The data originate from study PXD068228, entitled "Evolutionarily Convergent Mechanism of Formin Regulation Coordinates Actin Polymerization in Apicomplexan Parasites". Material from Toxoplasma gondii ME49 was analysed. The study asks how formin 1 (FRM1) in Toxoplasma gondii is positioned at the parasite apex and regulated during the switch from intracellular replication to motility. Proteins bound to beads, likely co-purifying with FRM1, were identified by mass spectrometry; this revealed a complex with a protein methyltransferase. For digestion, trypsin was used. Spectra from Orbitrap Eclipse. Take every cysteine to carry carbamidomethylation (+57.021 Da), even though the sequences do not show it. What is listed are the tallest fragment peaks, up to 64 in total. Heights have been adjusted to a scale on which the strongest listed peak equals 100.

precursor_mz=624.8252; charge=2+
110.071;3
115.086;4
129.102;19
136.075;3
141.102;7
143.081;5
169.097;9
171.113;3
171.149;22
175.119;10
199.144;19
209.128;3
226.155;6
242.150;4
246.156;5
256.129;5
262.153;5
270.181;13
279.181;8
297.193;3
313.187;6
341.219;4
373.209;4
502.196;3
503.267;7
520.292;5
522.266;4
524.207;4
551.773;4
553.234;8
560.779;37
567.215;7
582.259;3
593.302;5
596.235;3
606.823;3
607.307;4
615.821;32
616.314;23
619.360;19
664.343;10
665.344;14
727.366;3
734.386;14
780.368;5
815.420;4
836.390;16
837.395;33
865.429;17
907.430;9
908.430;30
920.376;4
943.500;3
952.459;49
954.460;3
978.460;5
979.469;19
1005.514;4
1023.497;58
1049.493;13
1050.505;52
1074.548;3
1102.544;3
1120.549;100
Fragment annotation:
175.119: y1
520.292: y4
619.360: y5
734.386: y6
865.429: y7
952.459: y8
1023.497: y9
1120.549: y10
560.779: y10^2+
226.155: b2
297.193: b3
943.500: b9
503.267: y4-NH3
1102.544: y10-H2O
551.773: y10-H2O^2+
209.128: b2-NH3
279.181: b3-H2O
615.821: precursor-H2O^2+
616.314: precursor-NH3^2+
141.102: int(PA-CO)
169.097: int(PA)
256.129: int(PAS)
502.196: int(PASMD)
Likeliest peptide: KPASMDVTLMR 99%
Chemical formula: C52H93N15O16S2 | Monoisotopic mass: 1247.6366 Da | Error: -0.6 ppm | Matched intensity: 52% | Source protein: Rhoptry metalloprotease toxolysin TLN1 (TLN1, S8G9G0) | Location: 788-798 | Protein's organism: Toxoplasma gondii | Measured neutral mass: 1247.636 Da
Apparently also in the isolation window: VVAAAGDAAFEAR [z=2] - b2 199.144, y2 246.156, b3 270.181, b4 341.219, y4 522.266, y5 593.302, y6 664.343, y8 836.390, y9 907.430, y10 978.460